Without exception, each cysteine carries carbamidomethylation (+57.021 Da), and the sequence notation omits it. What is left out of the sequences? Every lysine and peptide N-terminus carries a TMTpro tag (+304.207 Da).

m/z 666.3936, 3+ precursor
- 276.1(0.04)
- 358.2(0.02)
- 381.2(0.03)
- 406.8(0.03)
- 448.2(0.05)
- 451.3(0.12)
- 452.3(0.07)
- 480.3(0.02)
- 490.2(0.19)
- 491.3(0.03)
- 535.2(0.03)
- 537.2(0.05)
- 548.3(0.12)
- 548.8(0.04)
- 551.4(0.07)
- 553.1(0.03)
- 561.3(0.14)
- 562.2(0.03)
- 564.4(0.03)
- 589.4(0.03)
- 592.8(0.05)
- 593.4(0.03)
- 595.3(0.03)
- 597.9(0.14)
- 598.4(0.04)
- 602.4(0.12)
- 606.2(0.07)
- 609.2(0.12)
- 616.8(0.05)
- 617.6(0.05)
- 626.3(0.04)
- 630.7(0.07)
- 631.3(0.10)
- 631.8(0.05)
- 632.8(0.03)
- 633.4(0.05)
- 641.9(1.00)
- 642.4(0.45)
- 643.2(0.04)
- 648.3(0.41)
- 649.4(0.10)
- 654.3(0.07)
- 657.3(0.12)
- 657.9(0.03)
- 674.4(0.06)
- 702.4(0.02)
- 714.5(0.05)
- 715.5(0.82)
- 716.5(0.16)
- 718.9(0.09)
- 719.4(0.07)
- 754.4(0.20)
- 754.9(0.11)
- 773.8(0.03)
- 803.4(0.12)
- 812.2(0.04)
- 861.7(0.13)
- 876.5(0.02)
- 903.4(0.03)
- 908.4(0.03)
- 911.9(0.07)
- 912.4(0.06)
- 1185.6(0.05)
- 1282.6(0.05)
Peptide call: LLALPPDAVELADVTR - 0.99
PTMs: only the fixed ones | Molecular formula: C84[13C]7H154N20[15N]2O27 | Monoisotopic mass: 1996.1529 Da | Explained intensity: 55% | Cleavages seen: 9 of 15 | Protein's organism: Streptomyces formicae | Precursor neutral mass: 1996.159 Da | Order taken from the database: L1-A3, P6-A8, D13-V14, T15-R16
Identified fragments:
y2 276.1
y4 490.2
y5 561.3
y6 674.4
y7 803.4
y11 1185.6
y11++ 593.4
y12 1282.6
y12++ 641.9
b3 602.4
b4 715.5
b8++ 548.3
b9++ 597.9
b11++ 718.9
b12++ 754.4
b14++ 861.7
y6-NH3 657.3
y4 13C 491.3
y5 13C 562.2
b4 13C 716.5

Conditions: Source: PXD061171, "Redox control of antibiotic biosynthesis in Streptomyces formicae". The sample material stems from Streptomyces formicae. Recorded for this sample: material: whole-cell biomass; medium: SFM agar; time: 5 days growth. The enzyme used for digestion was trypsin. For these measurements the instrument was Orbitrap Eclipse and fragmentation was done by CID. Fragment masses are of low resolution, good to about 0.5 m/z.